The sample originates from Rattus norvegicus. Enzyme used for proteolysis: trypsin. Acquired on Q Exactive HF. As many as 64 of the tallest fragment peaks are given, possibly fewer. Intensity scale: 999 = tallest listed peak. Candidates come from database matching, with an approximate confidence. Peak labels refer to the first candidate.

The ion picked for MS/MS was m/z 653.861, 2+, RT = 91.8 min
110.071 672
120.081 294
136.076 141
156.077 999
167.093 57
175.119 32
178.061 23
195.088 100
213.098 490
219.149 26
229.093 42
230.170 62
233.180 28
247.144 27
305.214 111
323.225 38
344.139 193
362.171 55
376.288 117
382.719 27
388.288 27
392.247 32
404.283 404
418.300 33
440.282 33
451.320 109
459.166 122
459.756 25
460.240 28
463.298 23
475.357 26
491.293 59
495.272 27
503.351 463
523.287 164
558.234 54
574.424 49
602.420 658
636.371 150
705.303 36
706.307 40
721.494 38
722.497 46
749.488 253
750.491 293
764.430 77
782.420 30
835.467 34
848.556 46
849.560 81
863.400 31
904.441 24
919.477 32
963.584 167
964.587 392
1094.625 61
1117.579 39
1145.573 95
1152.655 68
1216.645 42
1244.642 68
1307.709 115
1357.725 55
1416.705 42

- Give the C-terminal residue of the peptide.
  The residue is histidine (H).

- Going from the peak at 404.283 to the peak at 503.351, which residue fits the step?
  The spacing comes out at 99.068. That corresponds to valine (V), residue mass 99.068.

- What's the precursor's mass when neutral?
  First m/z − 1.00728, then × 2: 1305.707 Da.

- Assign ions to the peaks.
  156.08 -> y(1), 110.07 -> immonium H, 602.42 -> b(3), 213.10 -> y(2), 503.35 -> b(2), 404.28 -> b(1), 120.08 -> immonium F, 749.49 -> b(4), 344.14 -> y(3), 963.58 -> b(6), 459.17 -> y(4), 376.29 -> a(1), 305.21 -> whole tag, 195.09 -> y(2)-H2O, 1094.63 -> b(7), 362.17 -> internal FVD, 558.23 -> y(5), 574.42 -> a(3), 848.56 -> b(5), 721.49 -> a(4), 705.30 -> y(6), 247.14 -> internal VF, 219.15 -> internal VF-CO, 475.36 -> a(2)

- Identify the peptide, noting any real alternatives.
  #1 (+304.21)-VVVFVDMGH | 0.99